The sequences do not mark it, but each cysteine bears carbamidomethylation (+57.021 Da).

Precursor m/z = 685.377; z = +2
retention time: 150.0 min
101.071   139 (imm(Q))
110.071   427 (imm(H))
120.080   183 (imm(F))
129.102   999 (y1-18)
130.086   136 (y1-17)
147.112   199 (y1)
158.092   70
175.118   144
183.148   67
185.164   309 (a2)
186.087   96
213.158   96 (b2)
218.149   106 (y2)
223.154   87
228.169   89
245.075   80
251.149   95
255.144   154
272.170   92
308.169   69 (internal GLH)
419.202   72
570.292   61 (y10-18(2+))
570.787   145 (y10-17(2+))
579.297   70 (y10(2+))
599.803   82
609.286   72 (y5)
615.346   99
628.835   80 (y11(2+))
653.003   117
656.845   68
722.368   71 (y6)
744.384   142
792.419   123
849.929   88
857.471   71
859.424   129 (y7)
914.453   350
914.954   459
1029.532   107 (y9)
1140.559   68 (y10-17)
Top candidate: IVQGLHLDEFAK
Reliability: 99%
Modifications: none | Formula: C63H100N16O18 | Theoretical neutral mass: 1368.7402 Da | Matched intensity: 57% | Bonds covered: 8 of 11 | Taxon: Brugia malayi | Precursor neutral mass: 1368.739 Da

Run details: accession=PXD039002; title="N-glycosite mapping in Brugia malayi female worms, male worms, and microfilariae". Sample source (organism): Brugia malayi. Enzyme used for proteolysis: trypsin. Spectrometer: Q Exactive.